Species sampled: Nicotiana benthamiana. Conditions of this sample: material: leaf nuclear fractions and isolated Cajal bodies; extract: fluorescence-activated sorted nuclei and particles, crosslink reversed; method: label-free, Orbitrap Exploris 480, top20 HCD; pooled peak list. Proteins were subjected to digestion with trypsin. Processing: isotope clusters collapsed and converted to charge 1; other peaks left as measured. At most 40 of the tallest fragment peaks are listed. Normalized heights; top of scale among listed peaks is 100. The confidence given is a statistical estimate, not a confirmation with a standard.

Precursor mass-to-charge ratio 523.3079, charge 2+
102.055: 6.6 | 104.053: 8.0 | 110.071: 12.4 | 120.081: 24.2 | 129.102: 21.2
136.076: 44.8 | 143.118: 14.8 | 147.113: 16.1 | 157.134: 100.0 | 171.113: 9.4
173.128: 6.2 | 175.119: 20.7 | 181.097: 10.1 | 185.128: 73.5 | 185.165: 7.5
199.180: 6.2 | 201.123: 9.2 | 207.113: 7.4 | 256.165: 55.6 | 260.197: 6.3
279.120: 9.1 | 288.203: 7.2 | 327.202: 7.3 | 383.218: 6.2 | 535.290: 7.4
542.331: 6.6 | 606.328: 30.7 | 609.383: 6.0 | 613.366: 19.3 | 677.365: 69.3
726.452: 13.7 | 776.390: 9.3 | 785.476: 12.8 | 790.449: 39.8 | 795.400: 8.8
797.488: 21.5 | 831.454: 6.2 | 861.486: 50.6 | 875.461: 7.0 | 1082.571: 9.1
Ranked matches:
1. ALALAAM[+15.9949]QLK (0.99)
Formula: C46H84N12O13S | Share of listed intensity explained: 68% | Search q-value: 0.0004
Annotated peaks:
104.053  imm(M)
129.102  y1-H2O
147.113  y1
157.134  a2
185.128  b2
256.165  b3
260.197  y2
327.202  internal ALAA
535.290  y4
542.331  y5-CH4SO
606.328  y5
613.366  y6-CH4SO
677.365  y6
726.452  y7-CH4SO
790.449  y7
797.488  y8-CH4SO
861.486  y8